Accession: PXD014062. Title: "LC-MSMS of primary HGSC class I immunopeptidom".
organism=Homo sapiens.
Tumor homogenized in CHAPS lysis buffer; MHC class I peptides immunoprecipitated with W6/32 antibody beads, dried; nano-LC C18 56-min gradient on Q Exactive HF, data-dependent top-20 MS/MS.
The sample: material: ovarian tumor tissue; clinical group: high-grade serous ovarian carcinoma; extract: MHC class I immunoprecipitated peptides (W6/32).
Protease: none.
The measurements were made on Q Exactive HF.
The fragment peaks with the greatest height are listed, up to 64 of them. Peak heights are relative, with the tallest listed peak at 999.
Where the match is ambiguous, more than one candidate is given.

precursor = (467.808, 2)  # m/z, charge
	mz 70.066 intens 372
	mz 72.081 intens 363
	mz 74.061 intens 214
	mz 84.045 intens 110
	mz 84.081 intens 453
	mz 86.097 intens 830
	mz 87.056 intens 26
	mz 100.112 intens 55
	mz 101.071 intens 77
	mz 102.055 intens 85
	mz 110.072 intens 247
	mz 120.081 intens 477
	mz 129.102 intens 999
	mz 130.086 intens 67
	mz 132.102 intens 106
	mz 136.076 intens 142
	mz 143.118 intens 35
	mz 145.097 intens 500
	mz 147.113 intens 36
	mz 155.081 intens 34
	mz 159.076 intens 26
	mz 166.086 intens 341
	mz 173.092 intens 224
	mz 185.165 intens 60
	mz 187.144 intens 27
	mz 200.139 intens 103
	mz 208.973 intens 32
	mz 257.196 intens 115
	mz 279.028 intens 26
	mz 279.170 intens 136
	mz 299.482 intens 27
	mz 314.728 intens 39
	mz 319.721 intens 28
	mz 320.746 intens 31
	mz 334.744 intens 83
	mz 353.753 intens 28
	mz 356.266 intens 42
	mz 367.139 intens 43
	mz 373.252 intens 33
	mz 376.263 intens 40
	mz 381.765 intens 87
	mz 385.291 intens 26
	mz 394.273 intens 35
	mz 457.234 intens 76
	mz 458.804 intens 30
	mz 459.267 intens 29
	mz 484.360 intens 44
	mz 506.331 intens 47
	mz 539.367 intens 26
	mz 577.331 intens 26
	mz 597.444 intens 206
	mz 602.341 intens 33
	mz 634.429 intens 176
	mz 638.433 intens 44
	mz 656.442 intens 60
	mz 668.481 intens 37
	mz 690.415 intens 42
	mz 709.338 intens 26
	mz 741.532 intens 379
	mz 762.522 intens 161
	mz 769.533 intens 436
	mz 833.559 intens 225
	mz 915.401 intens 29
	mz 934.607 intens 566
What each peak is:
166.086: y1
279.170: y2
506.331: y4
634.429: y5
762.522: y6
381.765: y6^2+
833.559: y7
173.092: b2
656.442: b6
769.533: b7
373.252: y6-NH3^2+
155.081: b2-H2O
539.367: b5-H2O
638.433: b6-H2O
319.721: b6-H2O^2+
376.263: b7-H2O^2+
74.061: a1
145.097: a2
741.532: a7
458.804: precursor-H2O^2+
934.607: precursor
200.139: int AK
257.196: int KK
356.266: int KKV
385.291: int KKK
484.360: int KKKV
72.081: immonium V
84.081: immonium K-NH3
86.097: immonium L/I
120.081: immonium F
Candidate: TAKKKVLF, 99%
Modified residues: none
Elemental formula: C45H79N11O10
Share of listed intensity explained: 65%
Protein match: Nucleotide exchange factor SIL1 (SIL1, Q9H173)
Neutral mass: 933.601 Da
Residues the ladder does not order: K5-V6